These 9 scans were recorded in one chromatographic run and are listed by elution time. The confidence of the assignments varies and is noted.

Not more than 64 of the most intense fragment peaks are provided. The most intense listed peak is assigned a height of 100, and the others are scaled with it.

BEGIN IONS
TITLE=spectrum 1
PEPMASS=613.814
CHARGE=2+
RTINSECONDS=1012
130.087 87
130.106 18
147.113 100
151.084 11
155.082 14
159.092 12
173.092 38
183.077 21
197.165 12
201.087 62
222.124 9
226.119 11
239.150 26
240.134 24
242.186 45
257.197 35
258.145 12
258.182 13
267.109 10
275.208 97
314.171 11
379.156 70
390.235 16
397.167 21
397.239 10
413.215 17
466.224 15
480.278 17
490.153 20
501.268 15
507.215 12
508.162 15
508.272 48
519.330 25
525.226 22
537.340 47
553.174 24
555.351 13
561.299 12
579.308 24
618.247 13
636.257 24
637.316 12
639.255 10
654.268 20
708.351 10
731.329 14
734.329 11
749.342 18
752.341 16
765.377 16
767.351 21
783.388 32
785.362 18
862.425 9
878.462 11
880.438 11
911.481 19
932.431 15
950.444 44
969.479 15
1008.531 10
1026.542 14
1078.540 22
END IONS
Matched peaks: {"147.11": "y1", "275.21": "y2", "390.24": "y3", "785.36": "y6", "1026.54": "y8", "201.09": "b2", "314.17": "b3", "555.35": "b5", "708.35": "b6", "130.09": "y1-NH3", "257.20": "y2-H2O", "258.18": "y2-NH3", "501.27": "y4-H2O", "654.27": "y5-H2O", "767.35": "y6-H2O", "1008.53": "y8-H2O", "183.08": "b2-H2O", "537.34": "b5-H2O", "173.09": "a2", "242.19": "internal LK", "508.27": "internal LKLE(al)"}
Candidates, best first:
#1 EALKLEEDKK + an aluminium ion in place of three protons (+23.958 Da) (site open) | 0.90
Neutral mass: 1225.613 Da

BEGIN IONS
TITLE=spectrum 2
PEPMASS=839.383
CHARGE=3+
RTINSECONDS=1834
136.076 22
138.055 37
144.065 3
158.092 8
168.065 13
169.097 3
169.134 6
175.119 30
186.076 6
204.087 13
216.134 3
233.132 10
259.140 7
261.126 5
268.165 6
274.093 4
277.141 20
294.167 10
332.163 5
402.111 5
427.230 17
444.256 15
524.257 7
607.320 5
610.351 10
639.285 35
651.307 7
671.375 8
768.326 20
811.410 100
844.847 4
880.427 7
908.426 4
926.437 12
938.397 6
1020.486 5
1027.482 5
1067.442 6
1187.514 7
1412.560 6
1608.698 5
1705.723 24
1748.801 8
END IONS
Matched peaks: {"175.12": "y1", "444.26": "y4", "607.32": "y5", "811.41": "y7", "926.44": "y8", "1027.48": "y9", "1187.51": "y10", "1748.80": "y14", "294.17": "b2", "524.26": "b4", "639.29": "b5", "768.33": "b6", "1705.72": "b13", "158.09": "y1-NH3", "259.14": "y2-NH3", "427.23": "y4-NH3", "908.43": "y8-H2O", "277.14": "b2-NH3", "1020.49": "b8-NH3", "844.85": "b13-NH3^2+", "169.10": "internal PA", "332.16": "internal YPA", "136.08": "Imm-Y"}
Candidates, best first:
#1 HRTEDEIRYEC(cam)TN(deam)GFYPATR | 0.99
Mods: carbamidomethylation on C11 and deamidation on N13; Neutral mass: 2515.127 Da; Order not fixed by the main ion series: H1-R2, T3-E4, I7-E10, G14-F15, P17-T19

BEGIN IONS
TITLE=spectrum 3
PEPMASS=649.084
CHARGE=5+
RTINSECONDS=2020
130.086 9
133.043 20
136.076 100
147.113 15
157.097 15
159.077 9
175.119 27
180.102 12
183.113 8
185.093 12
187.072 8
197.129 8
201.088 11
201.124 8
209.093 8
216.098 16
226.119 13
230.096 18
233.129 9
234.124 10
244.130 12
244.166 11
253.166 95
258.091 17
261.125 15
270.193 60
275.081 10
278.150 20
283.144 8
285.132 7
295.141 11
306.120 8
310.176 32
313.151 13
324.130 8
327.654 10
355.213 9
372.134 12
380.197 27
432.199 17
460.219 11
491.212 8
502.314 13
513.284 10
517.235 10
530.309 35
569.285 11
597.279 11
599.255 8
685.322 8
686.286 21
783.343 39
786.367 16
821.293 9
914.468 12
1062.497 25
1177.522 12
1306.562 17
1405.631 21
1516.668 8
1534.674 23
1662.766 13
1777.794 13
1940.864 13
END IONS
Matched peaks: {"175.12": "y1", "432.20": "y3", "1062.50": "y8", "1177.52": "y9", "1306.56": "y10", "1405.63": "y11", "1534.67": "y12", "1662.77": "y13", "1777.79": "y14", "1940.86": "y15", "185.09": "b2", "313.15": "b3", "460.22": "b4", "597.28": "b5", "327.65": "b6^2+", "783.34": "b7", "685.32": "y5-NH3", "786.37": "y6-NH3", "1516.67": "y12-H2O", "295.14": "b3-H2O", "157.10": "a2", "569.29": "a5", "306.12": "internal HGE-H2O", "324.13": "internal HGE", "372.13": "internal PC(cam)N", "133.04": "Imm-C(cam)", "136.08": "Imm-Y"}
Candidates, best first:
#1 PSQFHGEPC(cam)NFYDKEVEDC(cam)VTNRPC(cam)R | 0.99
Mods: carbamidomethylation on C9, carbamidomethylation on C19 and carbamidomethylation on C25; Neutral mass: 3240.384 Da; Order not fixed by the main ion series: P1-S2, P8-F11, C19-R23, P24-C25

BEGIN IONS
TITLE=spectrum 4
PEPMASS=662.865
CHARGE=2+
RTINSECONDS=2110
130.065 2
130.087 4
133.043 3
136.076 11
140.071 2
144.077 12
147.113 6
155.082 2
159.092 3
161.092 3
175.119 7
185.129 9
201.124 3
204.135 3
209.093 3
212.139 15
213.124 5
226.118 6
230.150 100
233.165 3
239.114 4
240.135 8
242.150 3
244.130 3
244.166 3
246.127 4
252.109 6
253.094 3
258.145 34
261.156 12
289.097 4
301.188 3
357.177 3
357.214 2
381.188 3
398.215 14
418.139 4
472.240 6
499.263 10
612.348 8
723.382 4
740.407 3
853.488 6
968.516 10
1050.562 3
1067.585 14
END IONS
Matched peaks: {"147.11": "y1", "261.16": "y2", "398.22": "y3", "499.26": "y4", "612.35": "y5", "740.41": "y6", "853.49": "y7", "968.52": "y8", "1067.59": "y9", "258.15": "b2", "357.21": "b3", "472.24": "b4", "130.09": "y1-NH3", "244.13": "y2-NH3", "381.19": "y3-NH3", "723.38": "y6-NH3", "1050.56": "y9-NH3", "240.14": "b2-H2O", "230.15": "a2", "239.11": "internal TH", "242.15": "internal LQ", "252.11": "internal HN", "357.18": "internal DLQ"}
Candidates, best first:
#1 (cam)-SLVDLQLTHNK | 0.70
Neutral mass: 1323.715 Da

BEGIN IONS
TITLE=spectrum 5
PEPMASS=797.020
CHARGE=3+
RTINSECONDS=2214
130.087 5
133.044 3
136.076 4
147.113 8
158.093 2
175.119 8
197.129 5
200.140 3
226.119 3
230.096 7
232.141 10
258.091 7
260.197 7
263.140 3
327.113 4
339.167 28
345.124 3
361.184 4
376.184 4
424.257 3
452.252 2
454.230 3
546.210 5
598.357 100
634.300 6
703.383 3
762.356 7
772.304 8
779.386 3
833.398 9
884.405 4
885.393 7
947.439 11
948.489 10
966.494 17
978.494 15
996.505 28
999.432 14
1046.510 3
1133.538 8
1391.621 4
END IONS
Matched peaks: {"175.12": "y1", "232.14": "y2", "361.18": "y3", "634.30": "y5", "762.36": "y6", "833.40": "y7", "947.44": "y8", "1046.51": "y9", "1133.54": "y10", "546.21": "b4", "772.30": "b6", "885.39": "b7", "999.43": "b8", "158.09": "y1-NH3", "327.11": "internal PC(cam)S-H2O", "345.12": "internal PC(cam)S", "454.23": "internal NPEL", "133.04": "Imm-C(cam)"}
Candidates, best first:
#1 N(deam)C(cam)RNPELNPC(cam)SVNAQC(cam)IEGR | 0.50
#2 NC(cam)RN(deam)PELNPC(cam)SVNAQC(cam)IEGR | 0.45
Neutral mass: 2388.038 Da

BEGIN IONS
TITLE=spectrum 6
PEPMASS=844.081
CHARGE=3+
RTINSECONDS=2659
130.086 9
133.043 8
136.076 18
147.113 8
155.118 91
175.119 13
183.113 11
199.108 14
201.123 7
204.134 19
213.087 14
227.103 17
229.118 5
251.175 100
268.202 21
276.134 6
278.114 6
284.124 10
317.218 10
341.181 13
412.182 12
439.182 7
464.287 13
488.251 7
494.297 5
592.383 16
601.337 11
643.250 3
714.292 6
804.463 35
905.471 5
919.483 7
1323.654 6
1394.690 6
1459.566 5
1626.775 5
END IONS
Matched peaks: {"147.11": "y1", "204.13": "y2", "317.22": "y3", "464.29": "y4", "592.38": "y5", "804.46": "y7", "919.48": "y8", "1323.65": "y11", "1394.69": "y12", "268.20": "b2", "494.30": "b4", "905.47": "b8", "130.09": "y1-NH3", "251.18": "b2-NH3", "199.11": "internal PE-CO", "213.09": "internal PD", "227.10": "internal PE", "276.13": "internal FQ", "284.12": "internal PDA", "341.18": "internal PDK", "412.18": "internal PDAQ", "439.18": "internal PEPD", "488.25": "internal PDKF", "601.34": "internal PDKFL", "643.25": "internal PDAQC(cam)A", "133.04": "Imm-C(cam)"}
Candidates, best first:
#1 (+26)-LKPEPDAQC(cam)AAFQEDPDKFLGK | 0.85
Mods: an acetaldehyde adduct on the N-terminus and carbamidomethylation on C9; Neutral mass: 2529.221 Da; Order not fixed by the main ion series: L1-K2, P3-E4, P5-Q8, C9-A10, F12-E14, P16-D17

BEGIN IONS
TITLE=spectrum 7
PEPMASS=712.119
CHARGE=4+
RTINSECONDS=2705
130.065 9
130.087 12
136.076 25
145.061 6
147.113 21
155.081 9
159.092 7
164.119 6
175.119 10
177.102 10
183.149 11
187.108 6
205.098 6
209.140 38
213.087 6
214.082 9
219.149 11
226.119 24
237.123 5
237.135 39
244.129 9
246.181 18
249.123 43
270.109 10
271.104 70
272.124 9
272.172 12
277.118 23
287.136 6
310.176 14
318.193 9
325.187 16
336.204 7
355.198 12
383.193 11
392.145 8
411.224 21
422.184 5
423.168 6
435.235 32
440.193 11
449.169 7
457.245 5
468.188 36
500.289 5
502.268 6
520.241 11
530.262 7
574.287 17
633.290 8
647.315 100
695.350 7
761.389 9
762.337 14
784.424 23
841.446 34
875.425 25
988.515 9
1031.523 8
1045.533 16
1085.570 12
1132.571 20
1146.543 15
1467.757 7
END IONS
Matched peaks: {"147.11": "y1", "310.18": "y2", "411.22": "y3", "574.29": "y4", "784.42": "y6", "841.45": "y7", "988.52": "y8", "1045.53": "y9", "1132.57": "y10", "237.14": "b2", "336.20": "b3", "633.29": "b5", "761.39": "b6", "1085.57": "b9", "1467.76": "b13", "1031.52": "b19^2+", "130.09": "y1-NH3", "318.19": "b3-H2O", "209.14": "a2", "226.12": "internal VSG-H2O", "244.13": "internal VSG", "270.11": "internal PN(deam)G", "325.19": "internal PQV", "383.19": "internal PN(deam)GI", "530.26": "internal PN(deam)GIF", "136.08": "Imm-Y"}
Candidates, best first:
#1 HVVC(cam)HKPQVPN(deam)GIFVSGFGPLYTYK | 0.90
Mods: carbamidomethylation on C4 and deamidation on N11; Neutral mass: 2844.447 Da; Order not fixed by the main ion series: H1-V2, C4-H5, P7-V9, P10-I13, F14-V15, P20-L21

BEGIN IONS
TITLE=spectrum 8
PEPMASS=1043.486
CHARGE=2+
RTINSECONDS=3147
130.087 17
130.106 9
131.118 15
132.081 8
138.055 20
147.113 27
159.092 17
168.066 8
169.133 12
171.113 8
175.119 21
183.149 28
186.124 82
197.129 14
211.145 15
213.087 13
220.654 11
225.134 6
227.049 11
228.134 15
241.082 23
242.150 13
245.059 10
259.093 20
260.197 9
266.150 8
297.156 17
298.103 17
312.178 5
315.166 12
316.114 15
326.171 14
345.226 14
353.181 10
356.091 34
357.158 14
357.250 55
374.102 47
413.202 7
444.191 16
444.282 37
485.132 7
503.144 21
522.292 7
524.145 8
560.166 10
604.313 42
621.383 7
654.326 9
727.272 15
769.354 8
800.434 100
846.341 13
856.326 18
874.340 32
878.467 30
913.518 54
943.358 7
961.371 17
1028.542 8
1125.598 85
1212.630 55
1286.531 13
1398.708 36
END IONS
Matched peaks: {"147.11": "y1", "260.20": "y2", "357.25": "y3", "444.28": "y4", "604.31": "y5", "800.43": "y7", "913.52": "y8", "1028.54": "y9", "1125.60": "y10", "1212.63": "y11", "1398.71": "y12", "245.06": "b2", "374.10": "b3", "503.14": "b4", "560.17": "b5", "874.34": "b7", "961.37": "b8", "1286.53": "b11", "130.09": "y1-NH3", "227.05": "b2-H2O", "356.09": "b3-H2O", "485.13": "b4-H2O", "856.33": "b7-H2O", "943.36": "b8-H2O", "846.34": "a7", "169.13": "internal PV-CO", "183.15": "internal LP-CO", "186.12": "internal GK", "197.13": "internal PV", "211.15": "internal LP", "213.09": "internal PD", "241.08": "internal EE-H2O", "259.09": "internal EE", "297.16": "internal EGK-H2O", "298.10": "internal EEG-H2O", "315.17": "internal EGK", "316.11": "internal EEG", "326.17": "internal PDL", "357.16": "internal PVC(cam)", "413.20": "internal SPDL", "444.19": "internal PVC(cam)S", "522.29": "internal PDLPV", "654.33": "internal PVC(cam)SPI", "159.09": "Imm-W"}
Candidates, best first:
#1 C(pyrocam)TEEGKWSPDLPVC(cam)SPIK | 0.75
Neutral mass: 2084.957 Da

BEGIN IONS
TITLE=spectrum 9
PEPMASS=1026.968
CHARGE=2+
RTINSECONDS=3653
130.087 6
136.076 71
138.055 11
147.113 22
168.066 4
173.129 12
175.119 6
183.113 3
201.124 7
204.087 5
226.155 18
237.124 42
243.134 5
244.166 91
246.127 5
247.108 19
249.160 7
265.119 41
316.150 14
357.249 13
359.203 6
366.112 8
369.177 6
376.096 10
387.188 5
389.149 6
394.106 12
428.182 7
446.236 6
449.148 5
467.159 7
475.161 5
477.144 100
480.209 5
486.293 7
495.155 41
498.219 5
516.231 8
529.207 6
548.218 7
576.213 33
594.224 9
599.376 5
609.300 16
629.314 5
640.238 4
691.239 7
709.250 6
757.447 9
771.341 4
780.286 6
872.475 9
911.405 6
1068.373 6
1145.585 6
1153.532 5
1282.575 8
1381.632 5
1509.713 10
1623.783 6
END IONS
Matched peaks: {"147.11": "y1", "244.17": "y2", "357.25": "y3", "486.29": "y4", "599.38": "y5", "757.45": "y7", "872.48": "y8", "1145.59": "y10", "394.11": "b3", "495.16": "b4", "594.22": "b5", "709.25": "b6", "780.29": "b7", "1068.37": "b9", "130.09": "y1-NH3", "226.16": "y2-H2O", "376.10": "b3-H2O", "477.14": "b4-H2O", "576.21": "b5-H2O", "691.24": "b6-H2O", "366.11": "a3", "467.16": "a4", "173.13": "internal TV-CO", "183.11": "internal TV-H2O", "201.12": "internal TV", "237.12": "internal YT-CO", "243.13": "internal IE", "247.11": "internal YT-H2O", "265.12": "internal YT", "316.15": "internal TVD", "387.19": "internal TVDA", "389.15": "internal C(cam)ID", "475.16": "internal DAQC(cam)", "136.08": "Imm-Y"}
Candidates, best first:
#1 C(pyrocam)SYTVDAQC(cam)IDGTIEIPK | 0.70
Neutral mass: 2051.921 Da

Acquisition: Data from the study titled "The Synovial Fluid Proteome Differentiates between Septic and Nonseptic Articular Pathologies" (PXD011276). This one is from Equus caballus. The study profiles the equine synovial fluid proteome to find protein markers that separate septic from non-septic joint disease, and osteoarthritis from osteochondrosis. Synovial fluid from clinically diagnosed horses and from healthy abattoir joints was compared by label-free quantitative proteomics. The runs here cover the healthy, osteoarthritis and osteochondrosis groups. Sample conditions: material: synovial fluid; health: osteochondrosis; extract: ProteoMiner low-abundance protein enrichment, on-bead tryptic digest. The protease used was trypsin. Instrument used: Q Exactive.